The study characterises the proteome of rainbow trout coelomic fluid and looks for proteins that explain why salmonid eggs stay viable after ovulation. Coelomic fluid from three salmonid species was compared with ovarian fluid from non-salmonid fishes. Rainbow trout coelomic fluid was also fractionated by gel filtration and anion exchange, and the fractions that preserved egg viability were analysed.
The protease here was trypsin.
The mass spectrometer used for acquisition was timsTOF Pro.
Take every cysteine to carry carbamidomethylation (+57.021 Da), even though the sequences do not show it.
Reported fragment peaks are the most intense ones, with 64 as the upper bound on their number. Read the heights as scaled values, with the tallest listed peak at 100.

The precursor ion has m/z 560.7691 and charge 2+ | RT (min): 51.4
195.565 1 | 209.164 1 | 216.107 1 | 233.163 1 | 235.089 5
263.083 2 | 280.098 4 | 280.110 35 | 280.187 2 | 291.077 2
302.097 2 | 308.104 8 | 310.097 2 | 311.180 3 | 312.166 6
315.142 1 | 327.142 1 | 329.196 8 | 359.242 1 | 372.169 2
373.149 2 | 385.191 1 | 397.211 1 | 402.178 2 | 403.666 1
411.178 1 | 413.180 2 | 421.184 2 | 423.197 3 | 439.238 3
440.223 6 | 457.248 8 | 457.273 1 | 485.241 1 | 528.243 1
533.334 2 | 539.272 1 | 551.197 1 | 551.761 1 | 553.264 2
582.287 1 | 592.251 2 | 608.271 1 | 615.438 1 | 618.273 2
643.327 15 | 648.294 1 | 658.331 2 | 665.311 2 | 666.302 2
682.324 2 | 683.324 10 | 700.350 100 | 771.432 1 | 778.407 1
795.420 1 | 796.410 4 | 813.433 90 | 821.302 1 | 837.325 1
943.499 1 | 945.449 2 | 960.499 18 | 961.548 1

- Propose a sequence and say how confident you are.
  - CFIGWQGPR (0.99)

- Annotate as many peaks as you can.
  280.110 a2
308.104 b2
311.180 y3-H2O
312.166 y3-NH3
315.142 internal WQ
421.184 b3
439.238 y4-H2O
440.223 y4-NH3
457.248 y4
551.761 p-H2O^2
643.327 y5
683.324 y6-NH3
700.350 y6
796.410 y7-NH3
813.433 y7
960.499 y8

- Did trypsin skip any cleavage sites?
  Count: 0.